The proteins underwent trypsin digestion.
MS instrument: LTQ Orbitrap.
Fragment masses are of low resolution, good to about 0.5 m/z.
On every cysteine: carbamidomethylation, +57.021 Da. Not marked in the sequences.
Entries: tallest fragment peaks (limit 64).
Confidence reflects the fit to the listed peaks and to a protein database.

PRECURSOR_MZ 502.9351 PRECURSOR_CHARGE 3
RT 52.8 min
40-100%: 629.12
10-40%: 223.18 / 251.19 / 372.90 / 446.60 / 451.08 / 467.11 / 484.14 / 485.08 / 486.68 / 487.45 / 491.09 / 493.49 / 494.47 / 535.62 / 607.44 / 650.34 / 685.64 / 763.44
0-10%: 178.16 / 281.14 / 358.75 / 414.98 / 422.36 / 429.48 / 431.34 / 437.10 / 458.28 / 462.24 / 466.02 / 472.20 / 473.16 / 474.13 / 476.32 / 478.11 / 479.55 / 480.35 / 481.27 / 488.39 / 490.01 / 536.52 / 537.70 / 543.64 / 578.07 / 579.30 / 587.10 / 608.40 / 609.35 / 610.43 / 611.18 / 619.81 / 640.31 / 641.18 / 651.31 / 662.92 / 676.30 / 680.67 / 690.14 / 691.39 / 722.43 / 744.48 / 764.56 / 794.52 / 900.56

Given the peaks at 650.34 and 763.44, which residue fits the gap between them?
The gap is 113.10, which matches leucine or isoleucine (L/I), residue mass 113.08.

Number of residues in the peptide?
14 residues in total.

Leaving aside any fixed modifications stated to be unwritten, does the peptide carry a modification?
Negative.

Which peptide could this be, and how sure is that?
HIGEVAHIDISTSK
ID confidence: 0.99
Other contenders: none

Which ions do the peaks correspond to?
223.18 a2; 251.19 b2; 372.90 b7 2+; 422.36 y4; 429.48 b8 2+; 451.08 y8 2+; 486.68 y9 2+ or b9 2+; 535.62 y5 or y10 2+; 543.64 b10 2+; 587.10 b11 2+; 607.44 b6; 608.40 b6 13C; 629.12 y12 2+; 650.34 y6; 651.31 y6 13C; 685.64 y13 2+; 744.48 b7; 763.44 y7; 764.56 y7 13C; 900.56 y8

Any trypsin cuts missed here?
No site was missed.

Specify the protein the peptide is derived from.
Protein NNF2 (NNF2, P53253), residues 86 to 99.

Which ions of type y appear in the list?
y4, y6, y7, y8, y12 and y13.

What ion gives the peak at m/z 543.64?
At m/z 543.64: b10 2+, corresponding to the first 10 residues (HIGEVAHIDI), charge 2+.